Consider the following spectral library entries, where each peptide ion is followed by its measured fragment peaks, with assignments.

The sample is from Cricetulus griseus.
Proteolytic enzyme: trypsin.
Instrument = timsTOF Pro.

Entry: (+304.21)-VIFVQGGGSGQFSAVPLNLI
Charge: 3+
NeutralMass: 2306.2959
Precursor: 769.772
mass: [111.0600,115.0520,120.0820,144.0780,153.0670,162.0890,173.0620,183.1450,184.0720,186.0880,200.1420,201.1400,212.1510,219.1360,235.1080,253.2450,257.2560,261.2640,265.2840,279.1590,281.1390,285.2340,289.1180,303.2100,309.2300,325.1850,337.1160,378.2230,404.2820,409.2810,416.2490,421.2840,423.1970,427.1830,438.2700,444.1870,446.7820,474.7950,491.2020,517.3640,552.3420,569.3620,575.3360,594.8480,603.8410,623.2840,636.4430,645.3710,664.4310,671.3160,729.3580,749.3780,763.5070,891.5580,1005.6190,1062.6230,1085.4880,1087.4210,1121.6710,1334.7360,1481.7920,1486.7419,1623.8610,2011.1899]
y: [8,7,100,6,5,7,7,43,6,17,13,5,4,8,9,56,64,56,62,12,15,9,22,6,7,20,8,6,21,6,7,5,5,5,5,5,7,4,5,43,9,20,10,9,5,8,9,4,93,5,5,7,75,27,11,17,4,6,7,7,8,5,6,7]
ion: [null,null,"immonium F",null,null,null,null,null,null,"int. QG",null,null,null,null,"int. FS",null,null,null,null,null,null,null,null,null,null,"int. PLN",null,null,"b1",null,null,null,null,null,"int. PLNL",null,null,null,null,"b2","y5-NH3","y5",null,null,null,null,"a3",null,"b3",null,null,null,"b4","b5",null,"b8",null,null,null,"b11","b12",null,null,null]
Probability: 0.99

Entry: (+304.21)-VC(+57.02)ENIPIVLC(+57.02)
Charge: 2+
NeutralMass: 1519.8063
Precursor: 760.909
mass: [102.0560,115.0780,116.0210,120.0810,162.0220,179.0520,183.1510,184.1480,200.1360,211.1450,253.2440,255.2500,259.2630,261.2720,263.2760,265.2840,273.1840,292.1320,309.2310,310.2160,313.2010,315.1700,367.1440,369.3280,371.1450,376.2820,381.6890,401.2150,404.2040,404.2840,418.2880,487.2010,522.3540,564.3130,601.3330,620.3580,693.3550,711.9250,733.4350,774.4640,779.4030,789.3840,807.3990,809.3970,861.4960,876.5030,881.5140,891.4790,892.4860,895.4250,898.4320,920.4850,921.5220,995.4850,1001.6120,1017.5400,1076.5420,1106.5760,1130.6240,1229.6910,1348.7250,1363.6940,1367.7260,1522.8480]
y: [4,4,6,17,13,24,25,2,2,5,42,51,36,42,45,41,3,3,3,5,5,6,3,4,3,2,2,2,6,7,3,2,2,6,12,8,11,2,5,5,3,2,63,2,6,3,2,4,13,5,2,79,3,2,4,2,2,4,3,3,2,2,2,100]
ion: ["immonium E",null,null,null,null,"y1",null,null,null,null,null,null,null,null,null,null,null,"y2",null,"int. PIV",null,null,null,null,null,null,null,null,null,"b1",null,null,null,"b2","y5",null,"b3",null,null,null,"a4","b4-H2O","b4",null,null,null,null,null,"a5",null,null,"b5",null,null,null,"b6",null,null,"b7","b8",null,null,null,null]
Probability: 0.99